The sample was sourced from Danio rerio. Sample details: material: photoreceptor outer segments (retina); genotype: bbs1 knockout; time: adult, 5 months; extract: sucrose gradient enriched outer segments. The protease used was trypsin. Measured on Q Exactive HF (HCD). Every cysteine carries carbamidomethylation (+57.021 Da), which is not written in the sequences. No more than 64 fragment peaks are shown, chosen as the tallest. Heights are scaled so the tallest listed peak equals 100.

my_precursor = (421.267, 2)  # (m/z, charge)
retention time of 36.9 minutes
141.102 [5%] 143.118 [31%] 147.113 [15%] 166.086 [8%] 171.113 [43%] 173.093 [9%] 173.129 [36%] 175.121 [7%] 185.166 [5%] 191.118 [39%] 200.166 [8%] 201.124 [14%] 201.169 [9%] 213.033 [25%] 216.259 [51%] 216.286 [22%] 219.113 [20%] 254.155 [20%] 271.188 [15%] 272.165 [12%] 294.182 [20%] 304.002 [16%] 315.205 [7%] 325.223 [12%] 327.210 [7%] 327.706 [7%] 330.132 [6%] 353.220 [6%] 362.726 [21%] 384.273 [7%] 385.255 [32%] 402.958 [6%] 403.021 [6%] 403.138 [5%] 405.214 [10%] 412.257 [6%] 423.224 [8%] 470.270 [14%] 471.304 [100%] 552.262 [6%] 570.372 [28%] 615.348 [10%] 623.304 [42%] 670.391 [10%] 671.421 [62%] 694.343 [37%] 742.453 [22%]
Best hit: VATVAKPR
Probability correct: 99%
Calculated mass: 840.5181 Da
Matched intensity: 48%
Bond coverage: 6 of 7
From protein: Interleukin 12 receptor beta 2.a (il12rb2, A8WH97)
Protein positions: 661-668
Organism: Danio rerio
Measured neutral mass: 840.519 Da
Order not shown by the fragments: A5-K6
Identified fragments:
175.121: y_1 +R
471.304: y_4 +AKP
671.421: y_6 +TV
742.453: y_7 +A
171.113: b_2 +VA
272.165: b_3 +T
570.372: b_6 +VAK
327.210: y_6-H2O++
327.706: y_6-NH3++
362.726: y_7-H2O++
254.155: b_3-H2O
353.220: b_4-H2O
143.118: a_2
412.257: precursor-H2O++
173.093: int AT
173.129: int TV-CO
201.124: int TV